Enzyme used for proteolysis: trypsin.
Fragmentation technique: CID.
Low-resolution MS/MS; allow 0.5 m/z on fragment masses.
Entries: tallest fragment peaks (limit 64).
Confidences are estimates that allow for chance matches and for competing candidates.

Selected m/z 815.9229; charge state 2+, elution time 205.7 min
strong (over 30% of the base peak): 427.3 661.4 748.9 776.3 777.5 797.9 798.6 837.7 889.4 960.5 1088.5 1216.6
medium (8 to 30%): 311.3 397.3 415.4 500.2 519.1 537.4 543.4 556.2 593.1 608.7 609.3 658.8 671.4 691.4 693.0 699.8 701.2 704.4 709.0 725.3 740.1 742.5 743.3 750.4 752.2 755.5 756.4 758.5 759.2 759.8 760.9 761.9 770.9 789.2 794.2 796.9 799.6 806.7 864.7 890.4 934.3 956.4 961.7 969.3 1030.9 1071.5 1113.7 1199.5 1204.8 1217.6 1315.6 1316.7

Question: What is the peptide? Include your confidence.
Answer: ITTVQQAIDYATAHV [99%]

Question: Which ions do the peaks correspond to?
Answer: 397.3 b4-H2O | 415.4 b4 | 427.3 y4 | 543.4 b5 | 661.4 y6 | 671.4 b6 | 709.0 y13²⁺ | 725.3 b7-NH3 | 742.5 b7 | 776.3 y7 | 889.4 y8 | 890.4 y8 isotope | 960.5 y9 | 961.7 y9 isotope | 1071.5 y10-NH3 | 1088.5 y10 | 1204.8 b11 | 1216.6 y11 | 1217.6 y11 isotope | 1315.6 y12 | 1316.7 y12 isotope